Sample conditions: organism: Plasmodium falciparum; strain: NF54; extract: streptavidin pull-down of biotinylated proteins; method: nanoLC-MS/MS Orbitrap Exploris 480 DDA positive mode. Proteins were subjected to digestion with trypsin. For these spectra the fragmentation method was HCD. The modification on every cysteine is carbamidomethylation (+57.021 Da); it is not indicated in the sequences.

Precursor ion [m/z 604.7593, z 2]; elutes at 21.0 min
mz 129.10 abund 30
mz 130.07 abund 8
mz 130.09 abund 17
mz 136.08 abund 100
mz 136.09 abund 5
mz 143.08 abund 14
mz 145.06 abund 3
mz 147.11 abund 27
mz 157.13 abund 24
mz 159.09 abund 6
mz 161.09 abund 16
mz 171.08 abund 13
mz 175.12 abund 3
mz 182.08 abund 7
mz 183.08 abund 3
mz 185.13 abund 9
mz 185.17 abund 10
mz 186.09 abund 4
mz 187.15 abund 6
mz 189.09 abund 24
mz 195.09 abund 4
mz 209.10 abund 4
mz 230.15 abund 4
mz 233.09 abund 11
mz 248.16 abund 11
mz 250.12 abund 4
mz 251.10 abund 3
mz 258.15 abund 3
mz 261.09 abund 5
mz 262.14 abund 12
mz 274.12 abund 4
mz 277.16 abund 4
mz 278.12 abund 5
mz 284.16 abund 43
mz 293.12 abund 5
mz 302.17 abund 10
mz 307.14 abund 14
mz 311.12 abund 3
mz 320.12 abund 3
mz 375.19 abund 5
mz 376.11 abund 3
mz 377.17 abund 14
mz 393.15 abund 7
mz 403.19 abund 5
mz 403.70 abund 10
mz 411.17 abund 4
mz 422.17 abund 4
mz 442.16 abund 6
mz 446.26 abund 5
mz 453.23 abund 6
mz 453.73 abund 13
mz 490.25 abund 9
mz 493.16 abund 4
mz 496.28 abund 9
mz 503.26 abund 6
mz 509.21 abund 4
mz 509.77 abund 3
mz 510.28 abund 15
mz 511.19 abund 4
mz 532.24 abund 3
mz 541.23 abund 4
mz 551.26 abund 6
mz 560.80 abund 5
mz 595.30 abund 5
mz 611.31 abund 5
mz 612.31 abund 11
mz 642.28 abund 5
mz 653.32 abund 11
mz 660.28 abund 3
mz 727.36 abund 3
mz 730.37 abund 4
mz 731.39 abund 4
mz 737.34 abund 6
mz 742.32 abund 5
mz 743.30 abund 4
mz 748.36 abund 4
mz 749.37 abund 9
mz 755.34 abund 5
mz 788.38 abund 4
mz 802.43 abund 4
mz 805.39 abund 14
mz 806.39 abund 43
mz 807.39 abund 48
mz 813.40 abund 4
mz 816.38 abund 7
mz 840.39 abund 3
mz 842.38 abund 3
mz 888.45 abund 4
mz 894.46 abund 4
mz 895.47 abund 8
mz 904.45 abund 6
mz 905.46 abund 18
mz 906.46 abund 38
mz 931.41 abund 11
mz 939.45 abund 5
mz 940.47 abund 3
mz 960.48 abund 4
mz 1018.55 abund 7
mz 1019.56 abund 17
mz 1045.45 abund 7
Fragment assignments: 147.11: y1 +K | 262.14: y2 +D | 377.17: y3 +D | 490.25: y4 +I | 653.32: y5 +Y | 816.38: y6 +Y | 931.41: y7 +D | 1045.45: y8 +N | 278.12: b2 +YN | 393.15: b3 +D | 129.10: y1-H2O | 130.09: y1-NH3 | 261.09: b2-NH3 | 376.11: b3-NH3 | 250.12: a2 | 442.16: internal-DYY | 136.08: Y immonium
Candidate: YNDYYIDDK [firm, 99%]
Theoretical neutral mass: 1207.5033 Da
Explained intensity: 28%
Backbone bonds with an ion: 8 of 8
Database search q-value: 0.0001
Observed mass: 1207.504 Da
Probable second peptide in the scan: STLVGHDTFTK, charge 2, m/z 603.31; its peaks: 189.09: b2 | 248.16: y2 | 302.17: b3 | 496.28: y4 | 748.36: y6 | 805.39: y7 | 904.45: y8